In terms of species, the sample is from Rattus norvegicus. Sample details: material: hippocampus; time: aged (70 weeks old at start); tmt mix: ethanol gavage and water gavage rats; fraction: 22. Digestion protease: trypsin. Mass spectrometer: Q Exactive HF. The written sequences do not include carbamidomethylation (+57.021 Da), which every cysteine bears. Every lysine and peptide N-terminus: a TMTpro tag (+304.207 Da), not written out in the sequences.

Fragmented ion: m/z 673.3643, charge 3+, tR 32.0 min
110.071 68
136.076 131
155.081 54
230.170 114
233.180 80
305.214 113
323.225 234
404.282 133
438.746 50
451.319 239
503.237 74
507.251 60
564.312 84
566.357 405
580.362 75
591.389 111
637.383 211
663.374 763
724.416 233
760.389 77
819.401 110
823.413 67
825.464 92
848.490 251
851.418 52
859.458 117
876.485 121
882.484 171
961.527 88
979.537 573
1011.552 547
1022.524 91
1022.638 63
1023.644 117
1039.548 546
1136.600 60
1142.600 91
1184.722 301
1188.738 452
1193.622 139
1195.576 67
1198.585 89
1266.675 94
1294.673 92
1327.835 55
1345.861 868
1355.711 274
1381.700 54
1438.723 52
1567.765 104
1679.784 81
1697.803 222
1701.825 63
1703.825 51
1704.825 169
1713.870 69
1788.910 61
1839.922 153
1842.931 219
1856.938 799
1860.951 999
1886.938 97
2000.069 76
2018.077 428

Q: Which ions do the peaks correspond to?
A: 451.319 (y1) | 580.362 (y2) | 637.383 (y3) | 724.416 (y4) | 825.464 (y5) | 882.484 (y6) | 979.537 (y7) | 1142.600 (y8) | 1355.711 (y11) | 663.374 (b3) | 876.485 (b6) | 438.746 (b6^2+) | 1039.548 (b7) | 1136.600 (b8) | 1193.622 (b9) | 1294.673 (b10) | 1381.700 (b11) | 1438.723 (b12) | 1567.765 (b13) | 961.527 (y7-H2O) | 760.389 (b5-NH3) | 859.458 (b6-NH3) | 1022.524 (b7-NH3) | 848.490 (a6) | 1011.552 (a7) | 1266.675 (a10) | 2018.077 (prec) | 136.076 (imm Y) | 305.214 (cleaved tag)

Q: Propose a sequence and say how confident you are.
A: {"SRN(deam)GGVYPGTSGEK": "98%"}

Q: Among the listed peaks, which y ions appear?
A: y1, y2, y3, y4, y5, y6, y7, y8 and y11.